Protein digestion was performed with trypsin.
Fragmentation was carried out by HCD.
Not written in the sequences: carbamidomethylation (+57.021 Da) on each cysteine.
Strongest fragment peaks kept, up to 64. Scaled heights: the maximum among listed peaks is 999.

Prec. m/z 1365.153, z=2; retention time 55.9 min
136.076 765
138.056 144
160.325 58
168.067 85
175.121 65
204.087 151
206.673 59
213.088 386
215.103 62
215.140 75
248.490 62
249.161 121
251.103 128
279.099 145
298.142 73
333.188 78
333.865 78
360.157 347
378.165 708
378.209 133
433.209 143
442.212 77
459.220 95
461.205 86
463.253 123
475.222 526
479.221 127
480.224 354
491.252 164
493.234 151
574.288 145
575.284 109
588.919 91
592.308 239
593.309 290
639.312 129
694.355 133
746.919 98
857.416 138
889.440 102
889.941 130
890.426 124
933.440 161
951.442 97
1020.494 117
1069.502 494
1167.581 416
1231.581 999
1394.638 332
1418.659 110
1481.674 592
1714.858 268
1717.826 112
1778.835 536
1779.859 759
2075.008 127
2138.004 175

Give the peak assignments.
1231.581,y(10)
136.076,Imm-Y
378.165,b(3)
1481.674,y(12)
1778.835,y(15)
1069.502,y(18)^2
1167.581,y(20)-18^2
213.088,int(PD)
480.224,y(4)
360.157,b(3)-18
1394.638,y(11)
593.309,y(5)
1714.858,y(15)-64
592.308,b(5)
2138.004,y(18)
491.252,b(4)
933.440,b(8)-18
493.234,int(DYLT)
279.099,int(DY)
574.288,b(5)-18
857.416,y(7)
694.355,y(6)
889.941,y(15)^2
251.103,int(SY)
463.253,a(4)
1020.494,y(8)
951.442,b(8)
461.205,int(TPDF)
333.188,y(3)
215.140,int(LT)
175.121,y(1)
215.103,b(2)

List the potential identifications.
VDYLTPDFPSLSYPNYYTLM(ox)TGR (confident, 99%)